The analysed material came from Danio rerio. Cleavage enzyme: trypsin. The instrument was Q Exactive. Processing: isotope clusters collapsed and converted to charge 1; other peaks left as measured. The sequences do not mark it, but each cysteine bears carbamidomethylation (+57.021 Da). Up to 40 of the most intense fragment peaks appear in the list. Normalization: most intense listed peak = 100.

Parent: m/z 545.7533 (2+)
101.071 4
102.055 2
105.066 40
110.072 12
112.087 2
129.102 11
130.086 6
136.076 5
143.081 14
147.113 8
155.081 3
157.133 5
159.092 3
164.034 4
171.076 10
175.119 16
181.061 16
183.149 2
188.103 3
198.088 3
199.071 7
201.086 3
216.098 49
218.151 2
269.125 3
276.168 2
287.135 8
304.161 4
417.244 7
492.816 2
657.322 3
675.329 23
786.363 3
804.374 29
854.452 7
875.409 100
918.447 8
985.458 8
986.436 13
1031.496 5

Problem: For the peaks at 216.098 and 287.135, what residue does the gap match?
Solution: Between the peaks lies a gap of 71.037, matching alanine (A), for which the residue mass is 71.037.

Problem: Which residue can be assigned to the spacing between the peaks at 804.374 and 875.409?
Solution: Gap 71.035: alanine (A), residue mass 71.037.

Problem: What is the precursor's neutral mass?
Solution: 1089.492 Da; that is (m/z − 1.00728) times 2.

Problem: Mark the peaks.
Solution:
875.409 y7
216.098 b2
804.374 y6
675.329 y5
175.119 y1
986.436 y8-NH3
287.135 b3
985.458 y8-H2O
199.071 b2-NH3
417.244 y3
304.161 y2
101.071 Q immonium
786.363 y6-H2O
201.086 int. AE
198.088 b2-H2O
188.103 a2
657.322 y5-H2O
269.125 b3-H2O
102.055 E immonium
112.087 R-NH3 immonium

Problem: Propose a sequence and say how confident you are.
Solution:
1. SQAEEELER	high, 99%